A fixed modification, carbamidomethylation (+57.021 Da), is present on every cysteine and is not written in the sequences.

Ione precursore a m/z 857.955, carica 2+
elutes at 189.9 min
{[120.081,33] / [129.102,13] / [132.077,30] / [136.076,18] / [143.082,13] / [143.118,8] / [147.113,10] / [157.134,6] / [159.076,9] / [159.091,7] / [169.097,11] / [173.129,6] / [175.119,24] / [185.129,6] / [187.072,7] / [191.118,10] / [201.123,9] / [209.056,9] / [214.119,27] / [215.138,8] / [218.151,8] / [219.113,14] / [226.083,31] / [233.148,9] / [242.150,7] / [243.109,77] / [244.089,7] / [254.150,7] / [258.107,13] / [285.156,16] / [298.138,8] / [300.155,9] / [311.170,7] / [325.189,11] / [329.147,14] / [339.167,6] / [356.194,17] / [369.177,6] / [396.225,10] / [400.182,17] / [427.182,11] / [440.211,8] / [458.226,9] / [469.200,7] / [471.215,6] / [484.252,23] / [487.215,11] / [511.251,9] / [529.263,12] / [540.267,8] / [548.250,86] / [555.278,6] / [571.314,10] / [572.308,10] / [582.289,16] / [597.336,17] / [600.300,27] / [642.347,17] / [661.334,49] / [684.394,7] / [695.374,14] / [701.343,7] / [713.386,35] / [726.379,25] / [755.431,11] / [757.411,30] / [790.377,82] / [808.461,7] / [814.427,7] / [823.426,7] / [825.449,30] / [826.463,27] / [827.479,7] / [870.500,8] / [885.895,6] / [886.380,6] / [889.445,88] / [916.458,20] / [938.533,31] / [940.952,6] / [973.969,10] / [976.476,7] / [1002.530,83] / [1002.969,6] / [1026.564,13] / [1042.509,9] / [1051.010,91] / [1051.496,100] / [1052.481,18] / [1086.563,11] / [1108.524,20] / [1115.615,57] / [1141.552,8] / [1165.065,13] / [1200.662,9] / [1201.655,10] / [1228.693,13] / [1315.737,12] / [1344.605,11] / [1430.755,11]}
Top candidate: AAAADSLLLVELPM[Oxidation]ER
Assignment confidence: 99%
Competing matches: none found
Modifications: oxidation on M14
Calculated monoisotopic mass: 1713.8971 Da
Bonds covered: 12 of 15
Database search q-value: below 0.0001
Neutral mass: 1713.895 Da
Residues whose order the peaks leave open: P13-E15
Fragment assignments: 143.08 is b2 | 175.12 is y1 | 214.12 is b3 | 258.11 is AAD internal | 285.16 is b4 | 329.15 is AAAD internal | 400.18 is b5 | 469.20 is b6-H2O | 484.25 is y4-CH4SO | 487.22 is b6 | 548.25 is y4 | 572.31 is a7 | 582.29 is b7-H2O | 597.34 is y5-CH4SO | 600.30 is b7 | 661.33 is y5 | 695.37 is b8-H2O | 713.39 is b8 | 726.38 is y6-CH4SO | 790.38 is y6 | 808.46 is b9-H2O | 825.45 is y7-CH4SO | 826.46 is b9 | 889.45 is y7 | 938.53 is y8-CH4SO | 1002.53 is y8 | 1115.62 is y9 | 1228.69 is y10 | 1315.74 is y11 | 1430.76 is y12

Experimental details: The sample: organism: Synechococcus; treatment: cyanophage infection. The proteins were cleaved with trypsin. Tandem mass spectra were obtained on Q Exactive by means of HCD fragmentation.